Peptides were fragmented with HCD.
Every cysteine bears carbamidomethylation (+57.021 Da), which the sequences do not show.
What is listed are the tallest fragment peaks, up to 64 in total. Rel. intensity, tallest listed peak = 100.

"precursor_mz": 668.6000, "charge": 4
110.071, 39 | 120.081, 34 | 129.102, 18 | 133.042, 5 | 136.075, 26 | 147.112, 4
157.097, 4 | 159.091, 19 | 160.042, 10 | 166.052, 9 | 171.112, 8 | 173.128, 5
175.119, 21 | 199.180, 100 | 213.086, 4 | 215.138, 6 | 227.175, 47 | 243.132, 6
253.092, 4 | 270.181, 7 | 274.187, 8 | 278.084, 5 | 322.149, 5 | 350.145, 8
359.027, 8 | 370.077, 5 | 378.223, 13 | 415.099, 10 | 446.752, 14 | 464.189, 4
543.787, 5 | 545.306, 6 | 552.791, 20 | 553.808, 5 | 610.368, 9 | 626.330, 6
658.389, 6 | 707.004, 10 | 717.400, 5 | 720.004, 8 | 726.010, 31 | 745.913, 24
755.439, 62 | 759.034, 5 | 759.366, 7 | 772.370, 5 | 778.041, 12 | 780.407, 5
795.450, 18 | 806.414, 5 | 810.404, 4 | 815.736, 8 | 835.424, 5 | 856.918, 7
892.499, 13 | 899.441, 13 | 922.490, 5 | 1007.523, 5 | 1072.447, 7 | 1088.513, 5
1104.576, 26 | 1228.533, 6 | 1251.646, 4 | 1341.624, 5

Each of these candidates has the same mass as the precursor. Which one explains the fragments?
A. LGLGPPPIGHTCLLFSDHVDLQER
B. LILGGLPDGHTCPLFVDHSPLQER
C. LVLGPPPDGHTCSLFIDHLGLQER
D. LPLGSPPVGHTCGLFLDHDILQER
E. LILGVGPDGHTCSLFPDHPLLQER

Candidate E, LILGVGPDGHTCSLFPDHPLLQER. Matched ions (b and y): 3 for A, 6 for B, 2 for C, 3 for D and 20 for E.

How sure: secure, 99%
Ions assigned:
imm H 110.071
imm F 120.081
int(GV-CO) 129.102
imm C(cam) 133.042
int(GV) 157.097
int(LG) 171.112
y1 175.119
a2 199.180
int(PD) 213.086
b2 227.175
int(DH) 253.092
int(LGV) 270.181
int(PDH) 350.145
y6(2+) 378.223
y7(2+) 446.752
y9-H2O(2+) 543.787
y4 545.306
y9(2+) 552.791
y10(2+) 626.330
y5 658.389
y18(3+) 707.004
y19(3+) 726.010
y6 755.439
y20(3+) 759.034
y20(3+) 13C 759.366
y21(3+) 778.041
y22(3+) 815.736
y14(2+) 856.918
y7 892.499
y8 1007.523
y19(2+) 1088.513
y9 1104.576
y10 1251.646